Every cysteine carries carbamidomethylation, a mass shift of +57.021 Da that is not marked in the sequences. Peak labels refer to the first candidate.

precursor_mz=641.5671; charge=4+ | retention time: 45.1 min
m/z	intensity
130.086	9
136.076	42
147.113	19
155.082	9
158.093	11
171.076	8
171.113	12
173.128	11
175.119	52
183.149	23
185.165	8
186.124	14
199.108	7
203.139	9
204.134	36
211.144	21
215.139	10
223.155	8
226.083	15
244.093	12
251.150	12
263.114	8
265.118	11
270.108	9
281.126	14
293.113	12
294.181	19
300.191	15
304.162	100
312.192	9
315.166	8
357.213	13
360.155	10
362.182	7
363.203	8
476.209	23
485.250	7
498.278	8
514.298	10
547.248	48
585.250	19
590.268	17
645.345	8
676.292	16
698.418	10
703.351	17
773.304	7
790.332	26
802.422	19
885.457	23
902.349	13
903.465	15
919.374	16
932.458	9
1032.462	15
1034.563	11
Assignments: y1-NH3 = 158.093 | int. TP-CO = 171.113 | a2 = 173.128 | y1 = 175.119 | int. PL-CO = 183.149 | int. TP = 199.108 | int. PL = 211.144 | int. LT = 215.139 | int. HI-CO = 223.155 | int. EN-H2O = 226.083 | int. EN = 244.093 | int. HI = 251.150 | int. TPL-H2O = 294.181 | y2 = 304.162 | int. TPL = 312.192 | y4 = 476.209 | y5 = 547.248 | b5 = 590.268 | y6 = 676.292 | b6 = 703.351 | y7-NH3 = 773.304 | y7 = 790.332 | b7 = 802.422 | b8-H2O = 885.457 | y8-NH3 = 902.349 | b8 = 903.465 | y8 = 919.374 | y9 = 1032.462
Putative IDs:
1. SLDHHIVTPLTSMVIENEAGDER: 99%
Mods: none
Elemental formula: C108H175N31O39S
Cleavages seen: 12 of 22
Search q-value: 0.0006
Protein: Inter-alpha-trypsin inhibitor heavy chain 2 (ITIH2, F7DAF6)
Peptide ends: one end was not made by the enzyme
Residues whose order the peaks leave open: S1-H5, P9-V14, G20-D21

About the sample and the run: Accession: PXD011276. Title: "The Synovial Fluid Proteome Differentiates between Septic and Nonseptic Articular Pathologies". Sample species: Equus caballus. Sample details: material: synovial fluid; health: osteochondrosis; extract: ProteoMiner low-abundance protein enrichment, on-bead tryptic digest. Proteins were digested with trypsin. Spectra from Q Exactive.